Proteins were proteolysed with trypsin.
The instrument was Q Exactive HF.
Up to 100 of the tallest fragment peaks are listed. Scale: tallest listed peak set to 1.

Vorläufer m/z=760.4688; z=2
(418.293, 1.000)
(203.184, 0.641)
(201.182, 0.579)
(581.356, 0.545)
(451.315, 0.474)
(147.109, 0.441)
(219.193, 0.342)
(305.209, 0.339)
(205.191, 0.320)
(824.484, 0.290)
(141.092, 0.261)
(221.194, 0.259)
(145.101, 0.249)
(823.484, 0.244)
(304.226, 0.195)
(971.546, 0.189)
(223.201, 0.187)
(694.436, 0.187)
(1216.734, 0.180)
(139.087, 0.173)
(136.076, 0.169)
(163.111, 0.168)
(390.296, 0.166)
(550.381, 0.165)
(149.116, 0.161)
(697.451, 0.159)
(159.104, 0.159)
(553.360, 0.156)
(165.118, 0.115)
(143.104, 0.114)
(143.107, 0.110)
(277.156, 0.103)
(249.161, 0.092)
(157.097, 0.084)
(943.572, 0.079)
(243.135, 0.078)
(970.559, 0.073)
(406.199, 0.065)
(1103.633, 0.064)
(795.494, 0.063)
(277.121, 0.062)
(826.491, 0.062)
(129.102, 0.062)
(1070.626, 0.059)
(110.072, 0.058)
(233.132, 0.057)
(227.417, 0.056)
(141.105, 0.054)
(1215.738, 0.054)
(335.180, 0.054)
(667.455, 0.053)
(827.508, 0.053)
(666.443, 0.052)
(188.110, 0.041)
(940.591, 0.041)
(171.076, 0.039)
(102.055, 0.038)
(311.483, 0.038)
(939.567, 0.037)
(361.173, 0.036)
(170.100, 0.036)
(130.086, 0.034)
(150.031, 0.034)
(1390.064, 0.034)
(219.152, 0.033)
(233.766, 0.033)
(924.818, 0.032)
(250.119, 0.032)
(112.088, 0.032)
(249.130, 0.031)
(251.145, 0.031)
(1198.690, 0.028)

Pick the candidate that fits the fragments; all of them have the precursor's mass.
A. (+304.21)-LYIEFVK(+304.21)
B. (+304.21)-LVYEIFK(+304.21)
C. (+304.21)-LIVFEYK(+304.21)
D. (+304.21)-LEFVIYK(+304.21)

A, peptide (+304.21)-LYIEFVK(+304.21).

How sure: 99%
Ions assigned: 102.055 is E immonium, 136.076 is Y immonium, 305.209 is intact tag, 390.296 is a1, 418.293 is b1, 451.315 is y1, 550.381 is y2, 553.360 is a2, 581.356 is b2, 666.443 is a3, 694.436 is b3, 697.451 is y3, 823.484 is b4, 826.491 is y4, 939.567 is y5, 970.559 is b5